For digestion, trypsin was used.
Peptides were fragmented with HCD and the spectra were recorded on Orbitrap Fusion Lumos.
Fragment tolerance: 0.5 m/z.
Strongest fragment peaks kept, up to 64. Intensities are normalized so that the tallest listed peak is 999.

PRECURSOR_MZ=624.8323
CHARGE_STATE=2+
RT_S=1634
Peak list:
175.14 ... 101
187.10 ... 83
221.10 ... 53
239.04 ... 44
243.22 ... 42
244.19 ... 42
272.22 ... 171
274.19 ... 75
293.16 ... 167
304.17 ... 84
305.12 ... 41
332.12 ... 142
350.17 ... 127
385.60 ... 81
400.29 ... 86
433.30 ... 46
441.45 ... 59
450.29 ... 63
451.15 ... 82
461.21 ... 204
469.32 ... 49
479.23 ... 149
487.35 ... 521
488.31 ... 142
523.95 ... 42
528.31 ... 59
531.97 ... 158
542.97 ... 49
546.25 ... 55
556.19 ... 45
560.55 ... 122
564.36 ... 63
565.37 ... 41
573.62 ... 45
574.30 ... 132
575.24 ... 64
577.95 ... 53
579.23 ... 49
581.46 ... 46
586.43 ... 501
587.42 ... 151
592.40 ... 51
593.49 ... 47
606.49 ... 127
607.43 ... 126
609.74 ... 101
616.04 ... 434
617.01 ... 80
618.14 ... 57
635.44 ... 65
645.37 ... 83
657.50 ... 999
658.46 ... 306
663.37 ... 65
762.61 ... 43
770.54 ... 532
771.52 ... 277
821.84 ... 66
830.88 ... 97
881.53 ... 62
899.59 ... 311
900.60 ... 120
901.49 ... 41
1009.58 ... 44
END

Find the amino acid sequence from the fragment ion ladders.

Precursor m/z = 624.8323, charge = 2+, neutral mass = 1247.650 Da.

From the C-terminus, the y series, with water plus one proton (19.018) as its origin:
y1 175.14: +156.12 = R
y2 272.22: +97.08 = P
y3 400.29: +128.07 = K/Q
y4 487.35: +87.06 = S
y5 586.43: +99.08 = V
y6 657.50: +71.07 = A
y7 770.54: +113.04 = L/I
y8 899.59: +129.05 = E
MH+ - last y ion: 349.07 = a gap consistent with W + Y

b series | from N-terminus | start H+ (1.007):
b? 187.10: +186.09 = a gap consistent with W, or A + D, or E + G, or S + V
b? 350.17: +163.07 = Y
b? 479.23: +129.06 = E
b? 592.40: +113.17 = L/I
b? 663.37: +70.97 = A

Result: [186.09]YELAVS(K/Q)PR, incomplete where a mass is shown. L stands for leucine or isoleucine, which have the same mass.

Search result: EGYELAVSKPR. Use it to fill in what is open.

186.09 Da is EG, whose residues add up to 186.064.
Calculated mass 1247.651 Da; observed 1247.650 Da.

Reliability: confident, 99%
Interpreted peaks: 657.50 y6 | 770.54 y7 | 487.35 y4 | 586.43 y5 | 616.04 p-H2O 2+ | 899.59 y8 | 658.46 y6 isotope | 771.52 y7 isotope | 461.21 b4-H2O | 272.22 y2 | 531.97 y9 2+ | 587.42 y5 isotope | 479.23 b4 | 488.31 y4 isotope | 332.12 b3-H2O | 574.30 b5-H2O | 350.17 b3 | 560.55 y10 2+ | 900.60 y8 isotope | 175.14 y1 | 400.29 y3 | 645.37 b6-H2O | 187.10 b2 | 451.15 a4 | 635.44 a6 | 663.37 b6 | 575.24 b5-H2O isotope | 450.29 y8 2+ | 564.36 a5 | 881.53 y8-H2O | 592.40 b5 | 469.32 y4-H2O